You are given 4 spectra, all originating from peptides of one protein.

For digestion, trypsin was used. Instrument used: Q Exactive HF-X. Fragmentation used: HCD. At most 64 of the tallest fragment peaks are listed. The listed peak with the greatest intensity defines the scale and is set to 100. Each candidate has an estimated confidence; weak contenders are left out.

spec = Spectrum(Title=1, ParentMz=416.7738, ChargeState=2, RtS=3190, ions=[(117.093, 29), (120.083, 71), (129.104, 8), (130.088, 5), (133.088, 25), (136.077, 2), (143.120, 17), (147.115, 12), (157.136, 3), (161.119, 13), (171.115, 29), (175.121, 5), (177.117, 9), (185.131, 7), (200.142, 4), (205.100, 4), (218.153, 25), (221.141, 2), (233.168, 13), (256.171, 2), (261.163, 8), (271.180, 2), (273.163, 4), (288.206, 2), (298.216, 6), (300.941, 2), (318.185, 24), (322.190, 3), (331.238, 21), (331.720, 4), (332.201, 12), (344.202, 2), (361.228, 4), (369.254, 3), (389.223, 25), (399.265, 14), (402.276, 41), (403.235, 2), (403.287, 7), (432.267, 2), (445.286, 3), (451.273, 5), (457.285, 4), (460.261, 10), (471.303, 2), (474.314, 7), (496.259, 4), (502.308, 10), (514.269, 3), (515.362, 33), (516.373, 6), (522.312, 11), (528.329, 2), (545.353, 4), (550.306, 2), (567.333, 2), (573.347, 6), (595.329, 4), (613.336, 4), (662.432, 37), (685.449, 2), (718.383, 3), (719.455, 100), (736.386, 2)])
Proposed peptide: LGFLALAK, confident
Assignments:
120.083 → imm(F)
129.104 → y1-18
130.088 → y1-17
143.120 → a2
147.115 → y1
157.136 → LA-28 internal
171.115 → b2
185.131 → LA internal
200.142 → y2-18
205.100 → GF internal
218.153 → y2
233.168 → FL-28 internal
256.171 → ALA internal
261.163 → FL internal
298.216 → LAL internal
318.185 → b3
331.238 → y3
331.720 → y6^2
332.201 → FLA internal
369.254 → LALA internal
389.223 → GFLA internal
402.276 → y4
445.286 → FLAL internal
474.314 → a5
502.308 → b5
515.362 → y5
662.432 → y6
719.455 → y7

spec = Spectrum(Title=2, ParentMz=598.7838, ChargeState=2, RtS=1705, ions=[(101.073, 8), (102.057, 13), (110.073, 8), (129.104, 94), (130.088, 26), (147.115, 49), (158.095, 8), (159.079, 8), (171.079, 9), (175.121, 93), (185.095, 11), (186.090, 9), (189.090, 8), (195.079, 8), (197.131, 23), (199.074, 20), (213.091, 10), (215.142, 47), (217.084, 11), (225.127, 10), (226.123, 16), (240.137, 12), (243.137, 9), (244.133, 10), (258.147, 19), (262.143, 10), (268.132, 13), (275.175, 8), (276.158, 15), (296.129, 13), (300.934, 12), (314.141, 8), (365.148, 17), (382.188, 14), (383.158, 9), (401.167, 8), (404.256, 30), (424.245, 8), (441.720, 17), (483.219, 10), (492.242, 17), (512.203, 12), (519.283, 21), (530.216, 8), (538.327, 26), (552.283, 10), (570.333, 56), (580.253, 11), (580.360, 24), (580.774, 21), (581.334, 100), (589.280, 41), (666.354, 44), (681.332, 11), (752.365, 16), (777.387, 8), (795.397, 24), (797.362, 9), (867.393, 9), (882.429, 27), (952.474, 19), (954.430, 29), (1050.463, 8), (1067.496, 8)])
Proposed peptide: ELSDAENYQK, confident
Assignments:
101.073 → imm(Q)
102.057 → a1
129.104 → y1-18
130.088 → y1-17
147.115 → y1
215.142 → a2
225.127 → b2-18
243.137 → b2
258.147 → y2-17
275.175 → y2
552.283 → y4
681.332 → y5
752.365 → y6
867.393 → y7
954.430 → y8
1050.463 → b9

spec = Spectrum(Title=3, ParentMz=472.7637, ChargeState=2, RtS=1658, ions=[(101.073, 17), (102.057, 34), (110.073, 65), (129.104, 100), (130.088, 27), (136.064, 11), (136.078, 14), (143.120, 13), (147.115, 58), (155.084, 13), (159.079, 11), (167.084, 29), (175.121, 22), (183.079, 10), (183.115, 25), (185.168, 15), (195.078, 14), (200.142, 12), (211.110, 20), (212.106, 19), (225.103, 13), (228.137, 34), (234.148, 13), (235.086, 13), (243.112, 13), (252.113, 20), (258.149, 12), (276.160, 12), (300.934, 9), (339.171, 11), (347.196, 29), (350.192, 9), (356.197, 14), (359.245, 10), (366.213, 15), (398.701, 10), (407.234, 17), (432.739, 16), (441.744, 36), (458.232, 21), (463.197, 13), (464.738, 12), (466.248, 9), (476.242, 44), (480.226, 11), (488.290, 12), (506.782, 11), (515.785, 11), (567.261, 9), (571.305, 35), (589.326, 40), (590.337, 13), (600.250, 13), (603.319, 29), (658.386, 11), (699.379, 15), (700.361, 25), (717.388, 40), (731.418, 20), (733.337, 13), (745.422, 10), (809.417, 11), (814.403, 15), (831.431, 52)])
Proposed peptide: LNQIEAEK, confident
Assignments:
101.073 → imm(Q)
102.057 → imm(E)
129.104 → y1-18
130.088 → y1-17
147.115 → y1
200.142 → a2
211.110 → b2-17
228.137 → b2
258.149 → y2-18
276.160 → y2
339.171 → b3-17
347.196 → y3
350.192 → y6-18^2
356.197 → b3
458.232 → y4-18
476.242 → y4
589.326 → y5
699.379 → y6-18
700.361 → y6-17
717.388 → y6
814.403 → y7-17
831.431 → y7

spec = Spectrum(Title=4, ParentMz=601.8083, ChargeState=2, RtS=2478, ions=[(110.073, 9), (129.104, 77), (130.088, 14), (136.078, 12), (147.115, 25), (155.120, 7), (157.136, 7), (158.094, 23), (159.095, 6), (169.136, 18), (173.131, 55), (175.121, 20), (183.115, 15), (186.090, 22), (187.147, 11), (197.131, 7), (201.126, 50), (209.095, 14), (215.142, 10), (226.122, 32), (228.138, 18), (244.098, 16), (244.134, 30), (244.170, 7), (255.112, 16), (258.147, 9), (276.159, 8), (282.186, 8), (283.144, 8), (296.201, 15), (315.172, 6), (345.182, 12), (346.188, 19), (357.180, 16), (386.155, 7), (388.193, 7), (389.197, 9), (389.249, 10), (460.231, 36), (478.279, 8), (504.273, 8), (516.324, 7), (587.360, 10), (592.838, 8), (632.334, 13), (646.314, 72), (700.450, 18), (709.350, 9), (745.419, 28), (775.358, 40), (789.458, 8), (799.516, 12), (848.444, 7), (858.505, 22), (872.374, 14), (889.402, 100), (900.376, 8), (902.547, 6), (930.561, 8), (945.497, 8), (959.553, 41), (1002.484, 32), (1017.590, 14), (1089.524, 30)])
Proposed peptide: LSINEWNGNR, confident
Assignments:
158.094 → y1-17
159.095 → imm(W)
173.131 → a2
175.121 → y1
183.115 → b2-18
201.126 → b2
228.138 → IN internal
244.098 → NE internal
296.201 → b3-18
315.172 → SIN internal
346.188 → y3
357.180 → INE internal
460.231 → y4
646.314 → y5
775.358 → y6
872.374 → y7-17
889.402 → y7
1002.484 → y8
1089.524 → y9
Likely also present: NASMVLAAQAVK, charge 2, m/z 601.84; its peaks: y1 147.115, b2 186.090, y5 516.324, y6 587.360, y8 799.516, y9 930.561, y10 1017.590

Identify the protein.
Single-stranded-DNA-specific exonuclease RecJ (recJ, A0AAW8R8G5, Carnobacterium divergens).

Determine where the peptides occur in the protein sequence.
LGFLALAK (256-263), LSINEWNGNR (544-553), ELSDAENYQK (737-746), LNQIEAEK (748-755).

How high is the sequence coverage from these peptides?
36/777 residues (5%).